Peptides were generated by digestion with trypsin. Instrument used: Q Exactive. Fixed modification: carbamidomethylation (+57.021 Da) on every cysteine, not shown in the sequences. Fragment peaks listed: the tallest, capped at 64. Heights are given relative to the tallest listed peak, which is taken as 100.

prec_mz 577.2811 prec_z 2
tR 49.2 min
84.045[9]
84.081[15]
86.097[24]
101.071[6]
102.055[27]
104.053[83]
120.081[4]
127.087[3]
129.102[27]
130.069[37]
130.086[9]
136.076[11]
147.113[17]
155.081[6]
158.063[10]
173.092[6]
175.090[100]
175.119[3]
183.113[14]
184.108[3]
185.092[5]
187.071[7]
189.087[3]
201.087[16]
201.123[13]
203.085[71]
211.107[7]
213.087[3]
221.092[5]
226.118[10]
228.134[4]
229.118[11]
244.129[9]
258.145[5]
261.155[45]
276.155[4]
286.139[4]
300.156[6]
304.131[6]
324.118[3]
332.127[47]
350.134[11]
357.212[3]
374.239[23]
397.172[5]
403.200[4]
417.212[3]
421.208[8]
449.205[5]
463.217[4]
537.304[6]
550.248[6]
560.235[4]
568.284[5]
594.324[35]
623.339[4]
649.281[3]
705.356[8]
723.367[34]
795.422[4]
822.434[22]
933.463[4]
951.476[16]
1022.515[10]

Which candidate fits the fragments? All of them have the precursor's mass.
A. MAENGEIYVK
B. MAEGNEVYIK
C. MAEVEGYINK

C fits best. The matched b and y ions number 6 for A, 6 for B and 12 for C.

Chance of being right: 0.99
Peak labels: y_1 147.11 | y_2 261.16 | y_3 374.24 | y_4 537.30 | y_5 594.32 | y_6 723.37 | y_7 822.43 | y_8 951.48 | y_9 1022.52 | b_2 203.09 | b_3 332.13 | b_5 560.24 | y_1-H2O 129.10 | y_1-NH3 130.09 | y_2-NH3 244.13 | y_3-NH3 357.21 | y_6-H2O 705.36 | y_8-H2O 933.46 | a_2 175.09 | a_3 304.13 | int AE-CO 173.09 | int EG 187.07 | int AE 201.09 | int EV-CO 201.12 | int EV-H2O 211.11 | int GY 221.09 | int IN 228.13 | int EV 229.12 | int VEG 286.14 | int AEV 300.16 | int EGY 350.13 | int VEGY 449.21 | int EGYI 463.22 | Imm-E-H2O 84.05 | Imm-K-NH3 84.08 | Imm-L/I 86.10 | Imm-E 102.06 | Imm-M 104.05 | Imm-Y 136.08